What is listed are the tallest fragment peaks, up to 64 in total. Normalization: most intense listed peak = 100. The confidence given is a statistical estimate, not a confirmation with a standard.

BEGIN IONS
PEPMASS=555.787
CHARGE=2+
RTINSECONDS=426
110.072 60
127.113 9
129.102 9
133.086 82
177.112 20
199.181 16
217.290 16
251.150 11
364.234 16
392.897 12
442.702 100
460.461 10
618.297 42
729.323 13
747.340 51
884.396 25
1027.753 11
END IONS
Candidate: IIHEGTNGNR (0.90)
Mods: none | Theoretical neutral mass: 1109.5578 Da | Bonds covered: 3 of 9 | Source protein: Ricin B lectin domain-containing protein (H312_02904, A0A059EYA7) | Residues: 24-33 | Taxon: Anncaliia algerae | Observed mass: 1109.559 Da | Residues whose order the peaks leave open: G5-R10
What each peak is: 442.70 y8 2+, 110.07 imm H, 747.34 y7, 618.30 y6, 884.40 y8, 364.23 b3, 199.18 a2, 729.32 y7-H2O, 251.15 internal IH

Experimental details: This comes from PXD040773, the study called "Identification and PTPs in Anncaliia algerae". Origin (species): Anncaliia algerae. Sample conditions: material: purified polar tubes from germinated spores; extract: total extract: 2.5% SDS with 100 mM DTT. The digesting enzyme was trypsin. These are HCD spectra acquired on Q Exactive HF.